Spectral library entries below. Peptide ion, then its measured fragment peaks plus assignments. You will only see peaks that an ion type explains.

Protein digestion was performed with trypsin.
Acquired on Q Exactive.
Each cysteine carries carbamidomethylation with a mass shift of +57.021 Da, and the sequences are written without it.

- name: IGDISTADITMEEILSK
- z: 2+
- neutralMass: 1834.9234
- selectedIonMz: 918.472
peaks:
Masse 129.101 Int. 0.06 (y1-H2O)
Masse 130.087 Int. 0.02 (y1-NH3)
Masse 147.113 Int. 0.07 (y1)
Masse 171.077 Int. 0.03 (internal-ST-H2O)
Masse 171.113 Int. 0.06 (b2)
Masse 173.129 Int. 0.03 (internal-IS-CO)
Masse 183.113 Int. 0.03 (internal-IS-H2O)
Masse 187.072 Int. 0.03 (internal-AD)
Masse 189.088 Int. 0.02 (internal-ST)
Masse 201.124 Int. 0.24 (internal-IS)
Masse 216.135 Int. 0.03 (y2-H2O)
Masse 229.119 Int. 0.04 (internal-DI)
Masse 234.145 Int. 0.17 (y2)
Masse 258.145 Int. 0.07 (a3)
Masse 259.093 Int. 0.03 (internal-EE)
Masse 286.140 Int. 1.00 (b3)
Masse 288.119 Int. 0.02 (internal-TAD)
Masse 300.156 Int. 0.09 (internal-ADI)
Masse 312.156 Int. 0.03 (internal-DIT-H2O)
Masse 330.167 Int. 0.03 (internal-DIT)
Masse 347.230 Int. 0.18 (y3)
Masse 362.138 Int. 0.04 (internal-TME)
Masse 371.230 Int. 0.31 (a4)
Masse 373.174 Int. 0.11 (internal-GDIS)
Masse 375.152 Int. 0.06 (internal-STAD)
Masse 390.134 Int. 0.04 (internal-MEE)
Masse 399.225 Int. 0.05 (b4)
Masse 401.205 Int. 0.03 (internal-TADI)
Masse 460.314 Int. 0.19 (y4)
Masse 468.247 Int. 0.02 (b5-H2O)
Masse 475.224 Int. 0.03 (internal-ITME)
Masse 486.257 Int. 0.02 (b5)
Masse 491.183 Int. 0.13 (internal-TMEE)
Masse 503.219 Int. 0.04 (internal-MEEI)
Masse 571.346 Int. 0.02 (y5-H2O)
Masse 589.358 Int. 0.11 (y5)
Masse 718.403 Int. 0.14 (y6)
Masse 849.440 Int. 0.18 (y7)
Masse 950.489 Int. 0.46 (y8)
Masse 1063.574 Int. 0.22 (y9)
Masse 1160.584 Int. 0.02 (y10-H2O)
Masse 1178.600 Int. 0.38 (y10)
Masse 1249.640 Int. 0.37 (y11)
Masse 1350.682 Int. 0.29 (y12)
Masse 1419.698 Int. 0.07 (y13-H2O)
Masse 1437.713 Int. 0.52 (y13)
Estimated probability: 99%

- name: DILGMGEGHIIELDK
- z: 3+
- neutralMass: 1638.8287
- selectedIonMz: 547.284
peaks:
Masse 129.103 Int. 0.10 (y1-H2O)
Masse 130.087 Int. 0.09 (y1-NH3)
Masse 143.118 Int. 0.03 (internal-LG-CO)
Masse 147.113 Int. 0.13 (y1)
Masse 161.074 Int. 0.05 (internal-GM-CO)
Masse 171.113 Int. 0.04 (internal-LG)
Masse 187.072 Int. 0.02 (internal-GE)
Masse 189.070 Int. 0.04 (internal-GM)
Masse 195.088 Int. 0.04 (internal-GH)
Masse 201.124 Int. 1.00 (a2)
Masse 223.156 Int. 0.01 (internal-HI-CO)
Masse 229.119 Int. 0.20 (b2)
Masse 244.093 Int. 0.02 (internal-GEG)
Masse 244.129 Int. 0.02 (y2-H2O)
Masse 245.113 Int. 0.01 (y2-NH3)
Masse 246.091 Int. 0.03 (internal-GMG)
Masse 251.151 Int. 0.01 (internal-HI)
Masse 262.140 Int. 0.14 (y2)
Masse 308.172 Int. 0.04 (internal-GHI)
Masse 356.219 Int. 0.02 (internal-IIE)
Masse 358.161 Int. 0.02 (internal-ELD)
Masse 364.235 Int. 0.01 (internal-HII)
Masse 375.224 Int. 0.10 (y3)
Masse 381.152 Int. 0.03 (internal-GEGH)
Masse 421.257 Int. 0.02 (internal-GHII)
Masse 434.251 Int. 0.03 (y7++)
Masse 437.214 Int. 0.01 (internal-EGHI)
Masse 486.257 Int. 0.04 (y4-H2O)
Masse 493.278 Int. 0.01 (internal-HIIE)
Masse 504.267 Int. 0.09 (y4)
Masse 527.283 Int. 0.02 (y9++)
Masse 617.351 Int. 0.16 (y5)
Masse 730.435 Int. 0.14 (y6)
Masse 738.359 Int. 0.02 (b14-H2O++)
Masse 867.492 Int. 0.07 (y7)
Masse 924.516 Int. 0.22 (y8)
Masse 1053.557 Int. 0.03 (y9)
Masse 1092.572 Int. 0.02 (y10-H2O)
Masse 1110.580 Int. 0.37 (y10)
Masse 1241.631 Int. 0.12 (y11)
Masse 1265.623 Int. 0.02 (b12)
Masse 1280.629 Int. 0.02 (y12-H2O)
Masse 1298.636 Int. 0.25 (y12)
Masse 1411.729 Int. 0.06 (y13)
Estimated probability: 99%